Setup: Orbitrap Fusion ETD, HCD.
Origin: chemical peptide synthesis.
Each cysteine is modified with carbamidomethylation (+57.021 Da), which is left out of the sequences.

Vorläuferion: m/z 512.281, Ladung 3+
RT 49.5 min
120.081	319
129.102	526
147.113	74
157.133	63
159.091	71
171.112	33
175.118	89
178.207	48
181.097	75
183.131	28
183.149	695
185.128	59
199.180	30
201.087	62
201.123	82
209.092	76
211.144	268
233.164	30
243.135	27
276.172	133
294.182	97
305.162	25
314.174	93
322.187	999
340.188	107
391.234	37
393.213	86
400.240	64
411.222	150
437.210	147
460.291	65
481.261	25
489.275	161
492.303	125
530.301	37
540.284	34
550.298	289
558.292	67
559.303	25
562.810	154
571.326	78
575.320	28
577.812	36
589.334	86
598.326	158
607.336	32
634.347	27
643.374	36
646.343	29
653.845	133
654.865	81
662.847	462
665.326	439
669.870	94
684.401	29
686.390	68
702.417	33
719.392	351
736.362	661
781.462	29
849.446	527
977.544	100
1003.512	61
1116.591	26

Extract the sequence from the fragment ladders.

Since the precursor at m/z 512.281 has charge 3+, its neutral mass is 1533.821 Da.

y ions, from the C-terminus, starting at water plus a proton (19.018):
y1 175.118: +156.100 = R
y2 322.187: +147.069 = F
y3 437.210: +115.023 = D
y4 550.298: +113.088 = L/I
y5 665.326: +115.028 = D
y6 736.362: +71.036 = A
y7 849.446: +113.084 = L/I
y8 977.544: +128.098 = K
End of the y ladder to MH+: 557.28 = unidentified residues

b series, read from the N-terminus, beginning at a proton (1.007):
b2 211.144: +210.137 = a gap, perhaps L/I + P
b3 340.188: +129.044 = E
b4 411.222: +71.034 = A
b5 558.292: +147.070 = F
b6 686.390: +128.098 = K

Putting the steps together: [210.137]EAFKLADLDFR. This is not a full sequence. Leu and Ile weigh the same, so both are written L.

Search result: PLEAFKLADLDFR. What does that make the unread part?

210.137 Da is PL, whose residues add up to 210.137.
The whole peptide comes to 1533.819 Da, against 1533.821 measured.

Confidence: very high
Ion assignments: 120.08 (immonium F), 157.13 (internal-LA-CO), 175.12 (y1), 183.15 (a2), 185.13 (internal-LA), 201.09 (internal-EA), 211.14 (b2), 243.14 (internal-LE), 276.17 (internal-FK), 305.16 (y2-NH3), 314.17 (internal-LEA), 322.19 (y2), 340.19 (b3), 391.23 (b7-H2O++), 393.21 (b4-H2O), 400.24 (b7++), 411.22 (b4), 437.21 (y3), 460.29 (internal-AFKL), 489.28 (y8++), 530.30 (a5), 540.28 (b5-H2O), 550.30 (y4), 558.29 (b5), 559.30 (b5 M+1), 562.81 (y9++), 598.33 (y10++), 653.85 (y11-H2O++), 662.85 (y11++), 665.33 (y5), 686.39 (b6), 719.39 (y12++), 736.36 (y6), 781.46 (b7-H2O), 849.45 (y7), 977.54 (y8)